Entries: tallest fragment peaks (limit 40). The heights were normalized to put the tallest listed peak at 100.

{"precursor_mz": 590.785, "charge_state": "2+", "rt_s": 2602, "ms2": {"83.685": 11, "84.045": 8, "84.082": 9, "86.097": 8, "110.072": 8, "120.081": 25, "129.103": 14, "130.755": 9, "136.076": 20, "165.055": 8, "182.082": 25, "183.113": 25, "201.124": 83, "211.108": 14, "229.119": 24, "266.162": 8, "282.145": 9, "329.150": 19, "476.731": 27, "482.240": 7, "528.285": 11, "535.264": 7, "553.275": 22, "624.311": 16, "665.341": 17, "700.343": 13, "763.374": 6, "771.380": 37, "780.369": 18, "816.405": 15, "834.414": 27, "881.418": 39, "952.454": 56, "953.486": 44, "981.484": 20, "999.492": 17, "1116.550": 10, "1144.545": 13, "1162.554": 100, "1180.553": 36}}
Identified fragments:
| m/z | ion |
|---|---|
| 182.082 | y1 +Y |
| 329.150 | y2 +F |
| 528.285 | y4 +KA |
| 665.341 | y5 +H |
| 780.369 | y6 +D |
| 881.418 | y7 +T |
| 952.454 | y8 +A |
| 476.731 | y8^2 |
| 229.119 | b2 +EV |
| 999.492 | b9 |
| 211.108 | b2-H2O |
| 282.145 | b3-H2O |
| 763.374 | b7-H2O |
| 834.414 | b8-H2O |
| 981.484 | b9-H2O |
| 201.124 | a2 |
| 266.162 | HK internal |
| 482.240 | TDHK internal |
| 84.045 | immonium E-H2O |
| 84.082 | immonium K-NH3 |
| 110.072 | immonium H |
| 120.081 | immonium F |
| 136.076 | immonium Y |
Peptide candidates: {"EVATDHKAFY": "99%"}
Mods: none | Intensity explained: 56% | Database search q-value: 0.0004 | Source protein: Rho guanine nucleotide exchange factor 1 (ARHGEF1, Q92888) | Residues: 717-726 | Species: Homo sapiens | Precursor neutral mass: 1179.555 Da

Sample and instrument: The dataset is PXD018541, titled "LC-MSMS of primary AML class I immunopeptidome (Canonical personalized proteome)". Organism(s): Homo sapiens. Experimental condition: material: xenograft tumor from NSG mouse; clinical group: acute myeloid leukemia; extract: MHC class I peptides. Note that the peptides were measured with no protease digestion. Measurements were performed with Q Exactive HF as the instrument.